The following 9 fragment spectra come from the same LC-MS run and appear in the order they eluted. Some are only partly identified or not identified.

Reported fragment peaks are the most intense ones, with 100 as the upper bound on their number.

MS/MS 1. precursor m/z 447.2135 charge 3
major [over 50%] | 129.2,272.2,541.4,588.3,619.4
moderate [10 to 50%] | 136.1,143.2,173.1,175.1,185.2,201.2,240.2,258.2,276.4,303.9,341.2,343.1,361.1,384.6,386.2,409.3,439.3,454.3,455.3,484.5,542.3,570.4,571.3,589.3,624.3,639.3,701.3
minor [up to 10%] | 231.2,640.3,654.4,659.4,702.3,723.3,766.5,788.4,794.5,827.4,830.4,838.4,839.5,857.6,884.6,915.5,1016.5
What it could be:
1. QEQEAGEGAAPPR | 35%
2. SAVTDPDLGHDGR | 20%
3. something unlisted | 45%
Fragment ions for the leading candidate: 175.1 = y1 | 272.2 = y2 | 185.2 = y3++ | 258.2 = b2 | 386.2 = b3 | 240.2 = b2-H2O

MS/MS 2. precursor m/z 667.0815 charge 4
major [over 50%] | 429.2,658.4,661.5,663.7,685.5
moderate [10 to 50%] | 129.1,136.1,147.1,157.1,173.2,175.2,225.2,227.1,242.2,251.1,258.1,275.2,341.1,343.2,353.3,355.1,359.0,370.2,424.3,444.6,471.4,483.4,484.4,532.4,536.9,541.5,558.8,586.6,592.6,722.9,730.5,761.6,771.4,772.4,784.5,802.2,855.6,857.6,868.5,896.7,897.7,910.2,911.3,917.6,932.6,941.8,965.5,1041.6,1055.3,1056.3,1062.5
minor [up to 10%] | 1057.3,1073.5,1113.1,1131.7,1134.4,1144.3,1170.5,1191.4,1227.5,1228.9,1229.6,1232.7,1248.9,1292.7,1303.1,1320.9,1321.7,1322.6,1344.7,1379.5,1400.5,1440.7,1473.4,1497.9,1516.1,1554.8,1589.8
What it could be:
1. HIKEEPLSEEEPCTSTAVPSPEKK | 99%
Fragment ions: 147.1 = y1 | 275.2 = y2 | 685.5 = y6 | 343.2 = y6++ | 784.5 = y7 | 1344.7 = y13 | 802.2 = y15++ | 910.2 = y17++ | 1144.3 = y21++ | 251.1 = b2 | 424.3 = b7++ | 532.4 = b9++ | 1321.7 = b11 | 661.5 = b11++ | 761.6 = b13++ | 941.8 = b17++ | 1131.7 = b21++ | 129.1 = y1-H2O | 1229.6 = y12-H2O | 857.6 = y16-H2O++ | 932.6 = b17-H2O++ | 855.6 = y8 or b15++

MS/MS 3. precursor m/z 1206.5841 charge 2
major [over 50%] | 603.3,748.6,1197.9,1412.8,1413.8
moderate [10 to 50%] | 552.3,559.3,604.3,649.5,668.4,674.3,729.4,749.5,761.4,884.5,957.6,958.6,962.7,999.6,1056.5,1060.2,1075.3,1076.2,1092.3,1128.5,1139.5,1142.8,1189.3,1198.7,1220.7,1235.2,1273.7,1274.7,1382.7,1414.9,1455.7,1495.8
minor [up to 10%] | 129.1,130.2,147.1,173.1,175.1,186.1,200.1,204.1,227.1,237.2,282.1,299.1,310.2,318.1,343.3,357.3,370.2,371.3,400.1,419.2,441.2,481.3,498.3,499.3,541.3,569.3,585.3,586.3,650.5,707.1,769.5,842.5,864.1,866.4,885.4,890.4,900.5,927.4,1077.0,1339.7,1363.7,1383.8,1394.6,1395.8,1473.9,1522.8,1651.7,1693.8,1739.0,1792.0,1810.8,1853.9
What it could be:
1. KTLTDGLLDGNHEQESAPSTNGK | 99%
Fragment ions: 147.1 = y1 | 204.1 = y2 | 318.1 = y3 | 419.2 = y4 | 603.3 = y6 | 674.3 = y7 | 761.4 = y8 | 890.4 = y9 | 1455.7 = y14 | 1853.9 = y18 | 927.4 = y18++ | 1092.3 = y21++ | 1142.8 = y22++ | 343.3 = b3 | 559.3 = b5 | 729.4 = b7 | 842.5 = b8 | 957.6 = b9 | 1128.5 = b11 | 1394.6 = b13 | 1522.8 = b14 | 1651.7 = b15 | 1739.0 = b16 | 129.1 = y1-H2O | 186.1 = y2-H2O | 585.3 = y6-H2O | 586.3 = y6-NH3 | 541.3 = b5-H2O | 1792.0 = b17-H2O | 1197.9 = parent-H2O++ | 604.3 = y6 M+1 | 958.6 = b9 M+1

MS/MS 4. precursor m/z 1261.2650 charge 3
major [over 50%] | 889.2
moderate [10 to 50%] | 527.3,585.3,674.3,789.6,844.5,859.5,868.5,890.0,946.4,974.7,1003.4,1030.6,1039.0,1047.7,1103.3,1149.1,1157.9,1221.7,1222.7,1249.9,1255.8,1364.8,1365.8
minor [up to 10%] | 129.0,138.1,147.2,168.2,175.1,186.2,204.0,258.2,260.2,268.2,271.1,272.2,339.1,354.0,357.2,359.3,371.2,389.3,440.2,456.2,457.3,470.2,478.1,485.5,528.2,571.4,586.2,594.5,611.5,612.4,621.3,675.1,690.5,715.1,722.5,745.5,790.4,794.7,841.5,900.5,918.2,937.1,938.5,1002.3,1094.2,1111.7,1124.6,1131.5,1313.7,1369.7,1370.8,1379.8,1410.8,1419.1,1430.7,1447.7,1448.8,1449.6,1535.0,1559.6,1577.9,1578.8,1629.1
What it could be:
1. NRNAAFGQSGGANSDSNSVGNAQPTSAPSVESHPVLEK | 99%
Fragment ions: 147.2 = y1 | 389.3 = y3 | 585.3 = y5 | 722.5 = y6 | 938.5 = y8 | 1221.7 = y11 | 611.5 = y11++ | 1379.8 = y13 | 690.5 = y13++ | 1577.9 = y15 | 789.6 = y15++ | 889.2 = y17++ | 974.7 = y19++ | 271.1 = b2 | 456.2 = b4 | 527.3 = b5 | 674.3 = b6 | 859.5 = b8 | 1131.5 = b12 | 1447.7 = b15 | 868.5 = b18++ | 918.2 = b19++ | 1039.0 = b22++ | 1103.3 = b23++ | 129.0 = y1-H2O | 258.2 = y2-H2O | 371.2 = y3-H2O | 841.5 = b8-H2O | 1430.7 = b15-NH3 | 1094.2 = b23-H2O++ | 357.2 = a3 | 1003.4 = b10 or b21++ | 1124.6 = y10 or y22++ | 528.2 = b5 M+1 | 586.2 = y5 M+1 | 675.1 = b6 M+1 | 1222.7 = y11 M+1 | 1448.8 = b15 M+1 | 1578.8 = y15 M+1

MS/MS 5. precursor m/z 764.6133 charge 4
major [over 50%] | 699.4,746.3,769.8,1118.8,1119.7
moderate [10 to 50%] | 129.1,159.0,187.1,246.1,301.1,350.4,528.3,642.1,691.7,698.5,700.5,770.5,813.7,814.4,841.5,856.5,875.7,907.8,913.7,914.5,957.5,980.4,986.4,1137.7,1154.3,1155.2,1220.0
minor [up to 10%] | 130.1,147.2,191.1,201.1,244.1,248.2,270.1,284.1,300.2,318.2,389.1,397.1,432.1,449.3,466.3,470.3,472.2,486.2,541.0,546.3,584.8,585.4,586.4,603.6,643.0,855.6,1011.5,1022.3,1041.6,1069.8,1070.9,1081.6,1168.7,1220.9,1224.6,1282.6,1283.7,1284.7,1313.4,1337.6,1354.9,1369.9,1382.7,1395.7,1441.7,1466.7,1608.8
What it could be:
1. VSMNGEMAPGDEEGKEKEGPAAAAPGPSLTK | 99%
Fragment ions: 147.2 = y1 | 248.2 = y2 | 699.4 = y7 | 350.4 = y7++ | 841.5 = y9 | 541.0 = y12++ | 1137.7 = y13 | 1041.6 = y21++ | 1118.8 = y23++ | 746.3 = y23+++ | 1154.3 = y24++ | 769.8 = y24+++ | 1220.0 = y25++ | 813.7 = y25+++ | 856.5 = y26+++ | 875.7 = y27+++ | 913.7 = y28+++ | 986.4 = y30+++ | 187.1 = b2 | 318.2 = b3 | 432.1 = b4 | 691.7 = b20+++ | 129.1 = y1-H2O | 528.3 = y5-NH3 | 585.4 = y6-NH3 | 300.2 = b3-H2O | 472.2 = b5-NH3 | 159.0 = a2 | 957.5 = b10-NH3 or y29+++ | 700.5 = y7 M+1

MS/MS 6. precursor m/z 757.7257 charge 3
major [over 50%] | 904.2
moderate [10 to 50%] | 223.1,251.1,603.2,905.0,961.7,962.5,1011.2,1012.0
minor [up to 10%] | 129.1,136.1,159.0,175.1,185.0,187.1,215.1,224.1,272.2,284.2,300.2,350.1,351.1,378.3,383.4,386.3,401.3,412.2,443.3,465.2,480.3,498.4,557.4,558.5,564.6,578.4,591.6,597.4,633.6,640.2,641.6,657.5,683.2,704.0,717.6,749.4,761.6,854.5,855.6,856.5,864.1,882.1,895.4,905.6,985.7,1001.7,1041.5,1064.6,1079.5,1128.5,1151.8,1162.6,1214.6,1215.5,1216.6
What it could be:
1. SYVDPSTDERLSYTQLLKR | 90%
Fragment ions: 175.1 = y1 | 657.5 = y5 | 704.0 = y11++ | 761.6 = y12++ | 855.6 = y14++ | 904.2 = y15++ | 603.2 = y15+++ | 961.7 = y16++ | 1011.2 = y17++ | 251.1 = b2 | 350.1 = b3 | 465.2 = b4 | 223.1 = a2 | 895.4 = y15-H2O++ or y15-NH3++ | 136.1 = imm. Y

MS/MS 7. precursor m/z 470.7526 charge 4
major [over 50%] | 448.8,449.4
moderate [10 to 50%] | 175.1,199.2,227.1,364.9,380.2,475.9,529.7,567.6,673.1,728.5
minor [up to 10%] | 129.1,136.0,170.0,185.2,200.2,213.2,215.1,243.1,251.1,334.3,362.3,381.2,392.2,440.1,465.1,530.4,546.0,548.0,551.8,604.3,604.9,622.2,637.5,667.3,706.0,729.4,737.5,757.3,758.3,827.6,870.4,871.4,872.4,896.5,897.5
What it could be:
1. VVKAASQVLNSMWQYR | 90%
Fragment ions: 175.1 = y1 | 870.4 = y6 | 199.2 = b2 | 896.5 = b9 | 448.8 = b9++ | 380.2 = b4-H2O | 667.3 = b7-NH3 | 136.0 = imm. Y | 871.4 = y6 M+1 | 897.5 = b9 M+1

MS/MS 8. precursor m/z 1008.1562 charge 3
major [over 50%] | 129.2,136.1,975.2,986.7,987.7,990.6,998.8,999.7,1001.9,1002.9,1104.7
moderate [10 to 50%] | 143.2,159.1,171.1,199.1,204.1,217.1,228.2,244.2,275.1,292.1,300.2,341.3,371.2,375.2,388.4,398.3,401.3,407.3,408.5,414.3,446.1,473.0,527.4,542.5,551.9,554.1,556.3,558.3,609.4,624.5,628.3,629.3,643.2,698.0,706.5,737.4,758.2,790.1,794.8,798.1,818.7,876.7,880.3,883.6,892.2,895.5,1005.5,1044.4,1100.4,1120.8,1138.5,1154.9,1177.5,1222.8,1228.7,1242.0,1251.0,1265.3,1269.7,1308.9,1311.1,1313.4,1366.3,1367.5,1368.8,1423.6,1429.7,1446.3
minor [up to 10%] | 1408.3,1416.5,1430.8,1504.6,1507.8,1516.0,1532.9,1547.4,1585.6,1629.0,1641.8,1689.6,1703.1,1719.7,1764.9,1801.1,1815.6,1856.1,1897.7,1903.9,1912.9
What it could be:
1. YQDDNSLAHPNLFIEKAEAEEKWFK | 90%
Fragment ions: 737.4 = y5 | 698.0 = y11++ | 1507.8 = y12 | 1251.0 = y21++ | 1308.9 = y22++ | 1366.3 = y23++ | 292.1 = b2 | 407.3 = b3 | 204.1 = b3++ | 1044.4 = b9 | 1368.8 = b12 | 758.2 = b13++ | 1629.0 = b14 | 129.2 = y1-H2O | 275.1 = b2-NH3 | 1429.7 = b24-H2O++ | 628.3 = b11++ or y15+++ | 136.1 = imm. Y | 159.1 = imm. W

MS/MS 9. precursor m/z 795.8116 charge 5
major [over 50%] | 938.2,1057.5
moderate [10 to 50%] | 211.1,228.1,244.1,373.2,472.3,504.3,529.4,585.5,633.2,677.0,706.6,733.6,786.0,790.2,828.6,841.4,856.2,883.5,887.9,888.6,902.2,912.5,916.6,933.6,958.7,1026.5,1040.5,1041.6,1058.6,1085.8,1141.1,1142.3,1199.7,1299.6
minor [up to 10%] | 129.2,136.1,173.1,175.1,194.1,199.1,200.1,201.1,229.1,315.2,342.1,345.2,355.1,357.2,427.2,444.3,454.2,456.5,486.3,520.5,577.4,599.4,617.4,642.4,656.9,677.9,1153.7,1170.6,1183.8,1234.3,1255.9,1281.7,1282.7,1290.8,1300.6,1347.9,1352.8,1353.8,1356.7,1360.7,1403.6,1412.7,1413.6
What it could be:
1. VQSLQDEVAFLRSNHEEEVADLLAQIQASHITVER | 90%
Fragment ions: 175.1 = y1 | 504.3 = y4 | 617.4 = y5 | 841.4 = y7 | 912.5 = y8 | 1040.5 = y9 | 1153.7 = y10 | 577.4 = y10++ | 1281.7 = y11 | 1352.8 = y12 | 677.0 = y12++ | 733.6 = y13++ | 790.2 = y14++ | 1026.5 = y27+++ | 228.1 = b2 | 315.2 = b3 | 1255.9 = b22++ | 1347.9 = b24++ | 486.3 = y4-H2O | 599.4 = y5-H2O | 211.1 = b2-NH3 | 200.1 = a2 | 1041.6 = y9 M+1 | 1282.7 = y11 M+1 | 1353.8 = y12 M+1

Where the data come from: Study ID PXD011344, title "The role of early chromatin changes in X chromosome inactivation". Sample origin: Mus musculus. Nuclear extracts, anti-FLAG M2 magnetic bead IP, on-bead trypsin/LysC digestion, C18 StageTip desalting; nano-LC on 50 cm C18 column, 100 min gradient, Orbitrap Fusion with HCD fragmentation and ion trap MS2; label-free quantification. Experimental condition: strain: TX1072 female embryonic stem cell line or derived clone; material: embryonic stem cell nuclear extract; extract: anti-FLAG immunoprecipitation, on-bead digest. The proteins were cleaved with trypsin. Instrument used: Orbitrap Fusion. Fragmentation used: HCD. The fragment scans are low resolution (about ±0.5 m/z).